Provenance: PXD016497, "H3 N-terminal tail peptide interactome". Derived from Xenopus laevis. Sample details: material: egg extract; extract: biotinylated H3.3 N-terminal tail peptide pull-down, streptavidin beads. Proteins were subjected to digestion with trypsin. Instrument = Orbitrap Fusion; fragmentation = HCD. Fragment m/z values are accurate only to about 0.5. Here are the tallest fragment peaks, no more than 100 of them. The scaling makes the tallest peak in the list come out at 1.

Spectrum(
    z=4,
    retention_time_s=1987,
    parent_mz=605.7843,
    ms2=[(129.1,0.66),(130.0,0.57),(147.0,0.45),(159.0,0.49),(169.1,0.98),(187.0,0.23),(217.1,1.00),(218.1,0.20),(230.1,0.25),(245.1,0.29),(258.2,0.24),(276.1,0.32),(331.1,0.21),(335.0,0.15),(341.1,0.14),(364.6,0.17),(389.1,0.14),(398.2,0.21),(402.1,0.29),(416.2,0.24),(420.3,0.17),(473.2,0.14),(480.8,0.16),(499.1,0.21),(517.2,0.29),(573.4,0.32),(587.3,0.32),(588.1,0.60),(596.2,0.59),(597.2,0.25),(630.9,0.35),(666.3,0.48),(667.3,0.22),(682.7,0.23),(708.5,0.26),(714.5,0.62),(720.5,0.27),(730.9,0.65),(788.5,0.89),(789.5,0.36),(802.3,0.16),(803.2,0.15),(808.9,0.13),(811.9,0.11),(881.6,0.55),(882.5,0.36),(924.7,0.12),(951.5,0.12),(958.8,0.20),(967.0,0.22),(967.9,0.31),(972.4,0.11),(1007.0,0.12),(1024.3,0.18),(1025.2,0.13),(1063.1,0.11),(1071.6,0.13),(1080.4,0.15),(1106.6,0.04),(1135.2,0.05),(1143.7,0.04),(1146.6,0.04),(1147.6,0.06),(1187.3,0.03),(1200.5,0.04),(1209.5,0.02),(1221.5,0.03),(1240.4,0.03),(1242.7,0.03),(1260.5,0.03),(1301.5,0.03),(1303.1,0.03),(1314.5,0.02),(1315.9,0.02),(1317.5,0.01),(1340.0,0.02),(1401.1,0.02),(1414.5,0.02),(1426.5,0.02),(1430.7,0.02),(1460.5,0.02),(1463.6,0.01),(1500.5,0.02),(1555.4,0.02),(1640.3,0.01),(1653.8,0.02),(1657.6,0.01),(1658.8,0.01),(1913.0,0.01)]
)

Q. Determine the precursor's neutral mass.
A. Applying (m/z − 1.00728) × 4 yields 2419.108 Da.

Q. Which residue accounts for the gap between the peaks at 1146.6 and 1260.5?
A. The two peaks differ by 113.9; this matches asparagine (N), residue mass 114.0.

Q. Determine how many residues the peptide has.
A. Residue count: 20.

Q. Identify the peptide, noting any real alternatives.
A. LMENGNWDEANSEKQRLEEK [secure, 99%]

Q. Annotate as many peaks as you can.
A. 147.0: y1, 276.1: y2, 802.3: y6, 402.1: y6²⁺, 1146.6: y9, 1260.5: y10, 630.9: y10²⁺, 666.3: y11²⁺, 1460.5: y12, 730.9: y12²⁺, 788.5: y13²⁺, 881.6: y14²⁺, 588.1: y14³⁺, 967.0: y16²⁺, 1024.3: y17²⁺, 245.1: b2, 480.8: b8²⁺, 129.1: y1-H2O, 258.2: y2-H2O, 1314.5: y11-NH3, 217.1: a2, 517.2: a5, 159.0: W immonium

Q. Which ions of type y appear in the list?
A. y1, y2, y6, y9, y10, y11, y12, y13, y14, y16 and y17.

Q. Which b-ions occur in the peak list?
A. b2 and b8.